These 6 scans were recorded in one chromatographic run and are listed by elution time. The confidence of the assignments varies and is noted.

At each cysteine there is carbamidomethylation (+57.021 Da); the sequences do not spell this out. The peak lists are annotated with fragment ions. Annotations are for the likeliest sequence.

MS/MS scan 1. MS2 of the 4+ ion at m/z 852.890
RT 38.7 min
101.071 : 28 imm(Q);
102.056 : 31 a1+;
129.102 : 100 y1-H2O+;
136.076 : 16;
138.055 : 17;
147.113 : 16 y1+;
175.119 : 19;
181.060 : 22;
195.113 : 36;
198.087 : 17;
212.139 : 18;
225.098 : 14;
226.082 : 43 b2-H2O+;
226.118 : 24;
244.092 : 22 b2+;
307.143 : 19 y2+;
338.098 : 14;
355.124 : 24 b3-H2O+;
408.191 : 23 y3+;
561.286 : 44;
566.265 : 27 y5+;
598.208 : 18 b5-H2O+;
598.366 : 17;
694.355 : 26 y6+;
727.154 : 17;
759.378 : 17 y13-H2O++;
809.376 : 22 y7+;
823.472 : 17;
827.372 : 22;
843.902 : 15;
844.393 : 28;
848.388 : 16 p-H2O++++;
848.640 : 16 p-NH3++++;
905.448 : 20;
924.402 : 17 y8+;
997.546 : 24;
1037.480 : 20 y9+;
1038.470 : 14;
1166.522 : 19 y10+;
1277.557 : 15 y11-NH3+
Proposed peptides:
  Q[Deamidated]NENEEENLDKEQTGNLKQELDDKSATCK (40%)
  QNENEEEN[Deamidated]LDKEQTGNLKQELDDKSATCK (10%)
  QNENEEENLDKEQTGN[Deamidated]LKQELDDKSATCK (10%)
  QNEN[Deamidated]EEENLDKEQTGNLKQELDDKSATCK (5%)
Localization is not certain.

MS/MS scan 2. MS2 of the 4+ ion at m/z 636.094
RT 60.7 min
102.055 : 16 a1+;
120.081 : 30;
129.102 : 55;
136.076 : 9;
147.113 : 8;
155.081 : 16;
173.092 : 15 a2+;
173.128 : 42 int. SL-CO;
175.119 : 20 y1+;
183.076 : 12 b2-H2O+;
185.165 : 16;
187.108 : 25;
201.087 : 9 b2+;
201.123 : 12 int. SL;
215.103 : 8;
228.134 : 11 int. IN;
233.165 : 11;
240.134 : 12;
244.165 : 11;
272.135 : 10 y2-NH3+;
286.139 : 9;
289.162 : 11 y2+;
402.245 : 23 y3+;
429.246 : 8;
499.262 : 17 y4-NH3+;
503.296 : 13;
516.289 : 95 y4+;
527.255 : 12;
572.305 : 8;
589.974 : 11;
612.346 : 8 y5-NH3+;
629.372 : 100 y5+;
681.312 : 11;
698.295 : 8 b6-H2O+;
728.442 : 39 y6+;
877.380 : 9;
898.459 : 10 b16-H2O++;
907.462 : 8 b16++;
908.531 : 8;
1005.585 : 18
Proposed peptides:
  EAEEKEKEGIVKQDSLVINLNR (90%)

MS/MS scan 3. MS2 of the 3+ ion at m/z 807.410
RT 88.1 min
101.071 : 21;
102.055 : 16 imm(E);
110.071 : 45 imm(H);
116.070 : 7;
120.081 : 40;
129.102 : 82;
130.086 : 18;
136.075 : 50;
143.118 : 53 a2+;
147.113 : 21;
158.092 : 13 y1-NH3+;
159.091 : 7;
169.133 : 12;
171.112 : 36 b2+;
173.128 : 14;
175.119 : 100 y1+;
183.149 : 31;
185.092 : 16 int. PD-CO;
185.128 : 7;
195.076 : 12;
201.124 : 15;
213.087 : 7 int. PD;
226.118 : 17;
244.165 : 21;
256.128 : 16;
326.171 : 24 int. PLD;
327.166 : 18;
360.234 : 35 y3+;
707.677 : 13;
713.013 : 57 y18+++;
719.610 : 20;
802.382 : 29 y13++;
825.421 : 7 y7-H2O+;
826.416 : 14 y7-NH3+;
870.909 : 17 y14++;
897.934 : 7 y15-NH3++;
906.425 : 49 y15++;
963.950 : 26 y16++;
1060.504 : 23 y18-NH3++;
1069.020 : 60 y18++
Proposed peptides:
  GIIPLDAHCCVEVLPDRDGKR (90%)

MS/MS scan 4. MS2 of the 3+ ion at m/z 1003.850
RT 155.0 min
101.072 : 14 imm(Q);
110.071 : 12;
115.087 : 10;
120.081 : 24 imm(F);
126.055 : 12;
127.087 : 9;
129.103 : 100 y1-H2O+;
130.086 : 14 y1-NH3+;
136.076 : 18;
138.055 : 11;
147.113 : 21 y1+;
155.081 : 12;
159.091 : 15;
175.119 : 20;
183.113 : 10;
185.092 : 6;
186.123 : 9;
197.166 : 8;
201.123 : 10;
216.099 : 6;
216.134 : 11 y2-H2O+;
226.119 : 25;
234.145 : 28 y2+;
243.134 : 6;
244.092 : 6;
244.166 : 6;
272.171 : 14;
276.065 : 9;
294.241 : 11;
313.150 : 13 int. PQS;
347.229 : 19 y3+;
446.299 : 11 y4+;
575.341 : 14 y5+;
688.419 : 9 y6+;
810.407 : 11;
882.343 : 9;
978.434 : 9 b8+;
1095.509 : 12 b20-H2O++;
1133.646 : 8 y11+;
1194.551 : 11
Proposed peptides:
  KICDFENASKPQSIQESTGSIIEVLSK picked at isotope +1 (90%)

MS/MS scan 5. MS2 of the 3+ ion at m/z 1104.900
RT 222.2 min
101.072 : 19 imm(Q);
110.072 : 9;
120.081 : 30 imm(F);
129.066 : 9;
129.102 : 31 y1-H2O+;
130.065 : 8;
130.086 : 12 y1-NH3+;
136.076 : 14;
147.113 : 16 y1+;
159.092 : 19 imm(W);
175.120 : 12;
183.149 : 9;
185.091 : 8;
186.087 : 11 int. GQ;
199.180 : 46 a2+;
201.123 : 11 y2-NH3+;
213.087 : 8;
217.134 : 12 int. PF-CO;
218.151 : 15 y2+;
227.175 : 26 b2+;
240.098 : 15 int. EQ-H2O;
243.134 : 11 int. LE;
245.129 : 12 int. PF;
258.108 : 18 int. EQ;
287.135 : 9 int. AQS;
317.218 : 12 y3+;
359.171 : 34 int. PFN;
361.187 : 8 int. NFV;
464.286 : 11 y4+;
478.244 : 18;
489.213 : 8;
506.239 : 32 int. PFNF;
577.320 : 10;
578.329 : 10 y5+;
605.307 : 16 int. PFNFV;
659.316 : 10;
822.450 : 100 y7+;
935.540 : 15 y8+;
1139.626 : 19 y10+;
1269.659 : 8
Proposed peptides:
  ILEQSGEWWKAQSLTTGQEGFIPFNFVAK picked at isotope +1 (90%)

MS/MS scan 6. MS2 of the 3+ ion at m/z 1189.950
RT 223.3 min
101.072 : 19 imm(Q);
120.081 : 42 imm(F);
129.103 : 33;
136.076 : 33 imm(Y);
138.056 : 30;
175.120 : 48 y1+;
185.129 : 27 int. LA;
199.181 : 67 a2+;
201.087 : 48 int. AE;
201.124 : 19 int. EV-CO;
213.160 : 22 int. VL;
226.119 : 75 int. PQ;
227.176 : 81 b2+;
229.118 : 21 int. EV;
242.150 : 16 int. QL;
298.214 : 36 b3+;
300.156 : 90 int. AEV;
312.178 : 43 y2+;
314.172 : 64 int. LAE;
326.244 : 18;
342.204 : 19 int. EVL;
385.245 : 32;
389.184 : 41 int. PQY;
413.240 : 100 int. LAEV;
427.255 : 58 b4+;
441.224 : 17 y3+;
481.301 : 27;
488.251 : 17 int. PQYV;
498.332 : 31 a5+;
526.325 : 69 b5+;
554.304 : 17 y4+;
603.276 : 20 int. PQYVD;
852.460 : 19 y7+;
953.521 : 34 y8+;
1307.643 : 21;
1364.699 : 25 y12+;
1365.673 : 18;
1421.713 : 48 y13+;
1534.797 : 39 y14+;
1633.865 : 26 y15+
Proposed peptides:
  ILAEVLPQYVDQSCFAVVLGGPQETGQLLEHR picked at isotope +1 (90%)

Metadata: Organism: Homo sapiens. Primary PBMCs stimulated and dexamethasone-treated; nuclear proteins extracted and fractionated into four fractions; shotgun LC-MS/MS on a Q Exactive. Conditions of this sample: material: peripheral blood mononuclear cells; treatment: inflammatory stimulation plus dexamethasone; extract: nuclear proteins; method: Q Exactive LC-MS/MS. Protease for the digest: trypsin. Precursors were fragmented using HCD.